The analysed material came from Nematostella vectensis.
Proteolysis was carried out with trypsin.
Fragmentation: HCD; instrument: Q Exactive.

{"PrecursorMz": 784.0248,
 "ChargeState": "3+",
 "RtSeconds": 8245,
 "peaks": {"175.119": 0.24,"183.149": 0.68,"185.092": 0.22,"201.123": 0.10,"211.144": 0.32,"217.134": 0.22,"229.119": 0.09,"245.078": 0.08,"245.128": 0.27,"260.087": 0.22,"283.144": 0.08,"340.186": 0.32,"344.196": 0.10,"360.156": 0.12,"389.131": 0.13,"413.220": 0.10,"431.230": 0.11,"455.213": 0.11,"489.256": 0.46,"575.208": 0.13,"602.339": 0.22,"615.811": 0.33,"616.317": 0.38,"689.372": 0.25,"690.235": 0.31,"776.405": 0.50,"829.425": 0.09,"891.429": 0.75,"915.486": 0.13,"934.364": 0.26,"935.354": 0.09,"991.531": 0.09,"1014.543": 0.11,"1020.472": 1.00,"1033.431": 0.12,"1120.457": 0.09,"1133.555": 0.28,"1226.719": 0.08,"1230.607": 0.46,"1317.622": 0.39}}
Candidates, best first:
* SGDEWDPFVSPIEDSSLWQR, probability 99%
Mods: none
Calculated mass: 2349.0550 Da
Mass error: -1.0 ppm
Share of listed intensity explained: 85%
Bond coverage: 15 of 19
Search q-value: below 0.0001
Protein match: Aladin seven-bladed propeller domain-containing protein (NEMVEDRAFT_v1g183365, A7RYA9)
Taxon: Nematostella vectensis
Order taken from the database: S1-D3, P7-F8, W18-Q19
Fragment ions:
mz,ion
175.119,y1
183.149,internal-PI-CO
185.092,internal-SP
201.123,internal-SL
211.144,internal-PI
245.078,internal-DE
245.128,y3++
260.087,b3
340.186,internal-PIE
344.196,internal-PFV
360.156,internal-DPF
389.131,b4
431.230,internal-PFVS
455.213,internal-PIED
489.256,y3
575.208,b5
602.339,y4
615.811,y10++
616.317,y10++ isotope
689.372,y5
690.235,b6
776.405,y6
891.429,y7
934.364,b8
1020.472,y8
1033.431,b9
1120.457,b10
1133.555,y9
1230.607,y10